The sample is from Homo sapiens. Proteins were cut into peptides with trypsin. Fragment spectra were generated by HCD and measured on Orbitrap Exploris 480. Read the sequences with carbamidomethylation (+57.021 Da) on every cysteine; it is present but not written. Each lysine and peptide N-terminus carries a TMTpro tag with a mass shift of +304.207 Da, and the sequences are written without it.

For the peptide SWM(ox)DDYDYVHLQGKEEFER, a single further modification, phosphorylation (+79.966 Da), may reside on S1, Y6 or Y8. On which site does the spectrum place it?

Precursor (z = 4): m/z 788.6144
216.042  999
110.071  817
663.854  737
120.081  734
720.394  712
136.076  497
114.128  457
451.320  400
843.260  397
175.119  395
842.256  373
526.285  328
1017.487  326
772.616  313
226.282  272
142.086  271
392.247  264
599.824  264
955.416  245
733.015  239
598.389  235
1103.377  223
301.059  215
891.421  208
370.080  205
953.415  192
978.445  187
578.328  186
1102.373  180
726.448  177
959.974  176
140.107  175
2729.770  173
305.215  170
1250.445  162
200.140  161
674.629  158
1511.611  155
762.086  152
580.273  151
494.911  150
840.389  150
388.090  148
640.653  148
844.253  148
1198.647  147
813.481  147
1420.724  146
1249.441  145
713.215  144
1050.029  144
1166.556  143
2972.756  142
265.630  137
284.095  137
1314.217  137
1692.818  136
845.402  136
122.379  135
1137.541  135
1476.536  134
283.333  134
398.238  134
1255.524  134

Y8 fits y12(2+) at 959.974 and y13(2+) at 1017.487; the alternative, Y6, fails to. The ions b1 at 392.247, b5 at 955.416 and y13(2+) at 1017.487 fit Y8 and not S1. Localized to Y8: SWM(ox)DDYDY(ph)VHLQGKEEFER.

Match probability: 98%
Ion assignments:
imm Y(ph) 216.042
imm H 110.071
y8(2+) 663.854
imm F 120.081
y9(2+) 720.394
imm Y 136.076
y1 175.119
y10(3+) 526.285
y13(2+) 1017.487
precursor-CH4SO(4+) 772.616
b1 392.247
y7(2+) 599.824
b5 955.416
y14(3+) 733.015
b5-CH4SO 891.421
b2 578.328
y12(2+) 959.974
whole tag 305.215
b9-CH4SO 1511.611
y4 580.273
b4 840.389
y7 1198.647
b8 1476.536